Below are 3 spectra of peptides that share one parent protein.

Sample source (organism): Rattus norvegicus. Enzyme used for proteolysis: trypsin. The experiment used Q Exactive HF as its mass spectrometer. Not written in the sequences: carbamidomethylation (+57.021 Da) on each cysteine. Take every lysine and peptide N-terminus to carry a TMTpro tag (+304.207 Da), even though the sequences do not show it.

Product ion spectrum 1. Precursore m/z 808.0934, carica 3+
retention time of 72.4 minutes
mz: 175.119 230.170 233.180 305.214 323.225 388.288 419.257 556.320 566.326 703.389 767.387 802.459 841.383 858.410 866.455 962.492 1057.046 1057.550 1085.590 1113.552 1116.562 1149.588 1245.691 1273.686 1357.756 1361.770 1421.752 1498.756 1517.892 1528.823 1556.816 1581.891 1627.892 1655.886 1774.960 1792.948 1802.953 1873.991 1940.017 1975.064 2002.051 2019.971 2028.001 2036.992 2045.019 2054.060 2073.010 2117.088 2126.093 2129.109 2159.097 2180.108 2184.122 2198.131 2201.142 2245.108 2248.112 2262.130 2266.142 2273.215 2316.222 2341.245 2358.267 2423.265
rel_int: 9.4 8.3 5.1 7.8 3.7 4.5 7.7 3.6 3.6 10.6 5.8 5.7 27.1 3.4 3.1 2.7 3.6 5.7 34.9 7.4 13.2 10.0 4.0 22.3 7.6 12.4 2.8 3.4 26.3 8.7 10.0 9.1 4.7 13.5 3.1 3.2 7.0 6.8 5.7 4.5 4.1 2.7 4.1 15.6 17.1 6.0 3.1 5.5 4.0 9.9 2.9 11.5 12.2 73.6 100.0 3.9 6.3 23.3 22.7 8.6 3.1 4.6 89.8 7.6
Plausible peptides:
- NFCDKPWVFAQM(+15.99)VR | high, 99%
Assigned peaks: 175.119 (y1), 305.214 (whole tag), 419.257 (b1), 556.320 (y5-CH4SO), 566.326 (b2), 703.389 (y6-CH4SO), 767.387 (y6), 802.459 (y7-CH4SO), 841.383 (b4), 866.455 (y7), 1085.590 (y9-CH4SO), 1149.588 (y9), 1245.691 (a5), 1273.686 (b5), 1517.892 (y10-CH4SO), 1528.823 (a7), 1556.816 (b7), 1581.891 (y10), 1627.892 (a8), 1655.886 (b8), 1774.960 (a9), 1792.948 (y12-CH4SO), 1802.953 (b9), 1873.991 (b10), 1940.017 (y13-CH4SO), 2002.051 (b11)

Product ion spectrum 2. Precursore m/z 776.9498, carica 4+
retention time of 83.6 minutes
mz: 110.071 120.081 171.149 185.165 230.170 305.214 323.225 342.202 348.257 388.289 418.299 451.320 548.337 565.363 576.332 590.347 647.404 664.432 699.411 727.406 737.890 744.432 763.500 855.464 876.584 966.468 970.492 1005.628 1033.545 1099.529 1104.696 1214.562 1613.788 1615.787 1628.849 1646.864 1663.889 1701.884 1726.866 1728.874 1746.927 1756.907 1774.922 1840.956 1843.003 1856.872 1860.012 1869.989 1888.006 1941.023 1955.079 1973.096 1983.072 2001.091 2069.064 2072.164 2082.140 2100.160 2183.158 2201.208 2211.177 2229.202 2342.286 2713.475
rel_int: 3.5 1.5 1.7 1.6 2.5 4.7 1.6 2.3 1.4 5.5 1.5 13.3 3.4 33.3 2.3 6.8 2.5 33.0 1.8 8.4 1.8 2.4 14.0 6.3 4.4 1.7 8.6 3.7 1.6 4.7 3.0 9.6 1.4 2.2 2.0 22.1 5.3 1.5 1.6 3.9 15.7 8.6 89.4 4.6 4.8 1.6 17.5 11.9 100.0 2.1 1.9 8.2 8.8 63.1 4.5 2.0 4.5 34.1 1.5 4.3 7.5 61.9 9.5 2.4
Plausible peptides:
- IGDHQDEDKQLIVELVVNK | high, 99%
Assigned peaks: 110.071 (imm. H), 305.214 (whole tag), 342.202 (internal-IVE), 418.299 (b1), 451.320 (y1), 548.337 (y2-NH3), 565.363 (y2), 590.347 (b3), 647.404 (y3-NH3), 664.432 (y3), 699.411 (a4), 727.406 (b4), 763.500 (y4), 855.464 (b5), 876.584 (y5), 970.492 (b6), 1005.628 (y6), 1099.529 (b7), 1104.696 (y7), 1214.562 (b8), 1628.849 (b9-H2O), 1646.864 (b9), 1746.927 (a10), 1756.907 (b10-H2O), 1774.922 (b10), 1860.012 (a11), 1869.989 (b11-H2O), 1888.006 (b11), 1973.096 (a12), 1983.072 (b12-H2O), 2001.091 (b12), 2072.164 (a13), 2082.140 (b13-H2O), 2100.160 (b13), 2201.208 (a14), 2211.177 (b14-H2O), 2229.202 (b14), 2342.286 (b15)

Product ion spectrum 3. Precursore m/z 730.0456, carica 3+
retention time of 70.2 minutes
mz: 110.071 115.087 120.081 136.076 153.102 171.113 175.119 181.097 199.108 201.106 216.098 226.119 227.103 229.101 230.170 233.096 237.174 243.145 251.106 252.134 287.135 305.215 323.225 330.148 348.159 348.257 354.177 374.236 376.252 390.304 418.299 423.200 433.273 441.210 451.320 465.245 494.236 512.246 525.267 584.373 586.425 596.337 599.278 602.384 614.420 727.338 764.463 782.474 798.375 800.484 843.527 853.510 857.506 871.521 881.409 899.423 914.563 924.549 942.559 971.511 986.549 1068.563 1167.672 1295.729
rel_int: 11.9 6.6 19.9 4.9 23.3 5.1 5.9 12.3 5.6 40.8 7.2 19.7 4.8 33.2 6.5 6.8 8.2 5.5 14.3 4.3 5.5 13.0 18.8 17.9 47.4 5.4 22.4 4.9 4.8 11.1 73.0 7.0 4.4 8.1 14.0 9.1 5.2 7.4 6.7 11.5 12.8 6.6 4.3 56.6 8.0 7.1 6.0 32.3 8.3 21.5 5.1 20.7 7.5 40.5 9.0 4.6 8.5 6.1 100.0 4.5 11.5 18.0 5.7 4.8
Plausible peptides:
- LPSPTAAPQQSASQATPMT | high, 99%
Assigned peaks: 171.113 (internal-PT-CO), 181.097 (internal-PT-H2O), 199.108 (internal-PT), 201.106 (internal-PM-CO), 216.098 (internal-QS), 226.119 (internal-PQ), 229.101 (internal-PM), 233.096 (y2-H2O), 251.106 (y2), 287.135 (internal-QSA), 305.215 (whole tag), 330.148 (y3-H2O), 348.159 (y3), 354.177 (internal-PQQ), 390.304 (a1), 418.299 (b1), 441.210 (internal-PQQS), 512.246 (internal-PQQSA), 525.267 (internal-PSPTAA), 584.373 (b3-H2O), 599.278 (internal-PQQSAS), 602.384 (b3), 782.474 (b5-H2O), 800.484 (b5), 843.527 (a6), 853.510 (b6-H2O), 871.521 (b6), 914.563 (a7), 924.549 (b7-H2O), 942.559 (b7), 1167.672 (b9), 1295.729 (b10)

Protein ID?
Synapsin-1 (Syn1, P09951).

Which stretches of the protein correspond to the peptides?
NFCDKPWVFAQMVR (221-234), IGDHQDEDKQLIVELVVNK (395-413), LPSPTAAPQQSASQATPMT (506-524).

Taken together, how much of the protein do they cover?
Of 704 residues, they cover 52 (7%).